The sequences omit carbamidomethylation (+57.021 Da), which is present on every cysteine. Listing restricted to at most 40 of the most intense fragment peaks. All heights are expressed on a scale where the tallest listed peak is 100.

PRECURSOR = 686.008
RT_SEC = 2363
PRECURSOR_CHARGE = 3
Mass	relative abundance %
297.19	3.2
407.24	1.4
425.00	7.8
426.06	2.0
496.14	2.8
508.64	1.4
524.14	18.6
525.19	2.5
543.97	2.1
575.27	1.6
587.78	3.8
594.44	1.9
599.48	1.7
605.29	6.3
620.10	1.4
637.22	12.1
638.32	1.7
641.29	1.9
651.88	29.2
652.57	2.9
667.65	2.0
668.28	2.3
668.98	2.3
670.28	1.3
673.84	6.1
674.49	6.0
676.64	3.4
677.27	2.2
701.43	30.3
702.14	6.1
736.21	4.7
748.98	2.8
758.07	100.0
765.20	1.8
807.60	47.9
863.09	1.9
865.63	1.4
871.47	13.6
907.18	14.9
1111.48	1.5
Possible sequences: {"ENAQVLVESTYFENTRR": "99%"}
Mods: none
Formula: C88H138N26O31
Monoisotopic mass: 2055.0021 Da
Share of listed intensity explained: 79%
Precursor neutral mass: 2055.002 Da
Marked peaks: 543.97 [y8 2+] | 587.78 [y9 2+] | 651.88 [y10 2+] | 701.43 [y11 2+] | 758.07 [y12 2+] | 807.60 [y13 2+] | 871.47 [y14 2+] | 907.18 [y15 2+] | 605.29 [y15 3+] | 748.98 [y12-H2O 2+] | 297.19 [b3-H2O] | 524.14 [b5-H2O] | 637.22 [b6-H2O or y16-H2O 3+]

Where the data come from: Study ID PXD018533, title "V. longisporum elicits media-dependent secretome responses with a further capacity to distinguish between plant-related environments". The sample derives from Verticillium longisporum. Sample details: strain: Vl43; material: culture supernatant (exoproteome); medium: simulated xylem medium; time: 4 days in test medium after 4 days pre-culture. Digestion protease: trypsin. Run on LTQ Orbitrap Velos, fragmented with CID. Expect fragment mass errors of up to 0.5 m/z.